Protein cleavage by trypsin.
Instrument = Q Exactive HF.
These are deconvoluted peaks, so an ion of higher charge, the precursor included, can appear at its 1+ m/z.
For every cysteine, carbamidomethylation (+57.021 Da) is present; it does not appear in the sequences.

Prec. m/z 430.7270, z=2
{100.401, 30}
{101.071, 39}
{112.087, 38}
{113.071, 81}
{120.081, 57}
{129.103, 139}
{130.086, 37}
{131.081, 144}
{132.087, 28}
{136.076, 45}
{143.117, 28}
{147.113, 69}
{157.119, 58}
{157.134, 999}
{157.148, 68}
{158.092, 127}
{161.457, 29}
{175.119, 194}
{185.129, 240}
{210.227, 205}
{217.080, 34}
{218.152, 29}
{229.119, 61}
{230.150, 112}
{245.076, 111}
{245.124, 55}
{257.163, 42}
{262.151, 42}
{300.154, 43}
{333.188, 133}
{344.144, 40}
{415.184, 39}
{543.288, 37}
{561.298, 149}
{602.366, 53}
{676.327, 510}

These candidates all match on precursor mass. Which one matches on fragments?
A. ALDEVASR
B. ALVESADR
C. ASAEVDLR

A, that is, ALDEVASR. Matches (b and y ions) = 7 for A, 3 for B and 1 for C.

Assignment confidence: high
Fragment ions: 175.119 -> y1 | 262.151 -> y2 | 333.188 -> y3 | 561.298 -> y5 | 676.327 -> y6 | 185.129 -> b2 | 300.154 -> b3 | 158.092 -> y1-NH3 | 245.124 -> y2-NH3 | 543.288 -> y5-H2O | 157.134 -> a2 | 217.080 -> internal DE-CO | 229.119 -> internal LD | 245.076 -> internal DE | 344.144 -> internal DEV | 415.184 -> internal DEVA | 112.087 -> immonium R-NH3